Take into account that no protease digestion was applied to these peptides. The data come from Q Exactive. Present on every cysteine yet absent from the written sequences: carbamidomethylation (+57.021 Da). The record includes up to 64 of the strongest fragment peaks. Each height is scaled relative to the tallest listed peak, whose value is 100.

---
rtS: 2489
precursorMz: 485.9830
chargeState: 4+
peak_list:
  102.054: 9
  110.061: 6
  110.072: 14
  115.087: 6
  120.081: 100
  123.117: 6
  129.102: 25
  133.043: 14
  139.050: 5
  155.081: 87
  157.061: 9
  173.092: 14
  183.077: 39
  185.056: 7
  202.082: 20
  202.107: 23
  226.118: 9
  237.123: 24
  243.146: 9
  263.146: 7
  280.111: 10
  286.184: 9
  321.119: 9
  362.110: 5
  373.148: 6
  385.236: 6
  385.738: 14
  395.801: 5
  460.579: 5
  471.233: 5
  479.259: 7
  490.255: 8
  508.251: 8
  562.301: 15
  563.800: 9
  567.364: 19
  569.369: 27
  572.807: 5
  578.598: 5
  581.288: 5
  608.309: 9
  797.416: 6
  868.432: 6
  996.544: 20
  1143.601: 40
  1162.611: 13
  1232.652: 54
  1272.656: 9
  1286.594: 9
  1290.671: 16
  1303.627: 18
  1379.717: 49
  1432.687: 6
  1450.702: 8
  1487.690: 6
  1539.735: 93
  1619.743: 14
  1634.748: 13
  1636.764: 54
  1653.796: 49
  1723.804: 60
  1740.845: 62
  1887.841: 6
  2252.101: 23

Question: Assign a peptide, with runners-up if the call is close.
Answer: EASNCFAIRHFENKFA, high

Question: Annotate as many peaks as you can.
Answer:
m/z 102.054: a1
m/z 110.072: imm(H)
m/z 120.081: imm(F)
m/z 133.043: imm(C(cam))
m/z 173.092: a2
m/z 183.077: b2-18
m/z 202.082: int SN
m/z 237.123: y2
m/z 243.146: int NK
m/z 362.110: int SNC
m/z 460.579: y11^3+
m/z 479.259: y4
m/z 572.807: y9-17^2+
m/z 608.309: y5
m/z 1143.601: y9-18
m/z 1232.652: y10
m/z 1379.717: y11
m/z 1539.735: y12
m/z 1636.764: y13-17
m/z 1653.796: y13
m/z 1723.804: y14-17
m/z 1740.845: y14

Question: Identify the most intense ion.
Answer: The peak at m/z 120.081 belongs to imm(F), i.e. the immonium ion of phenylalanine.

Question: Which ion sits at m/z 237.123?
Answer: The peak at m/z 237.123 is y2: the last 2 residues (FA), charge 1+.